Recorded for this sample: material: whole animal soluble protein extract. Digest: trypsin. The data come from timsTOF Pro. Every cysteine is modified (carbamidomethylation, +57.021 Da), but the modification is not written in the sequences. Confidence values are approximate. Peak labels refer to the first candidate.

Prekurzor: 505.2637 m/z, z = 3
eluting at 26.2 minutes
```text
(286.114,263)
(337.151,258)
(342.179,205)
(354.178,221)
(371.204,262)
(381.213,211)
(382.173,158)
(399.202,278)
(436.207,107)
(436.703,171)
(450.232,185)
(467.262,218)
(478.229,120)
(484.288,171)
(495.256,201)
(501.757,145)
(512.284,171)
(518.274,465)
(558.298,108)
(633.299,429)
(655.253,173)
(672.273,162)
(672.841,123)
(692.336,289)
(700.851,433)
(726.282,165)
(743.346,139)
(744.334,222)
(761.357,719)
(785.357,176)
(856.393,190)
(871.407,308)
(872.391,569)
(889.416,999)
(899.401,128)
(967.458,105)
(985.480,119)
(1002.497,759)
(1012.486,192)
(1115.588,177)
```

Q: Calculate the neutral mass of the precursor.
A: 1512.769 Da; that is (m/z − 1.00728) times 3.

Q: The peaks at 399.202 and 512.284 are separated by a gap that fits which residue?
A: The gap comes to 113.082. The residue that fits is leucine or isoleucine (L/I), residue mass 113.084.

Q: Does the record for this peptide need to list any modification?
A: No reportable modification.

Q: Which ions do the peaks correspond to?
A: {"y3 +YAK": 381.213, "y4 +H": 518.274, "y5 +D": 633.299, "y6 +Q": 761.357, "y7 +Q": 889.416, "y8 +I": 1002.497, "y8^2": 501.757, "y9 +L": 1115.588, "y9^2": 558.298, "y12^2 +GNN": 700.851, "b4": 399.202, "b5 +L": 512.284, "y6-H2O": 743.346, "y6-NH3": 744.334, "y7-H2O": 871.407, "y7-NH3": 872.391, "y7-H2O^2": 436.207, "y7-NH3^2": 436.703, "y8-NH3": 985.480, "y12-NH3^2": 692.336, "b4-NH3": 382.173, "b5-NH3": 495.256, "a4": 371.204, "a5": 484.288, "int(GNN)": 286.114, "int(NNL)": 342.179}

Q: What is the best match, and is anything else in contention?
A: IGNNLIQQDHYAK [0.99]

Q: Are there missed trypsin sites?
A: There are none.

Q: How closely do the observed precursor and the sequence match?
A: The calculated m/z equals 505.2634; accordingly, the error equals +0.5 ppm.

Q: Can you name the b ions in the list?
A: b4 and b5.

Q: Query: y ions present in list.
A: y3, y4, y5, y6, y7, y8, y9 and y12.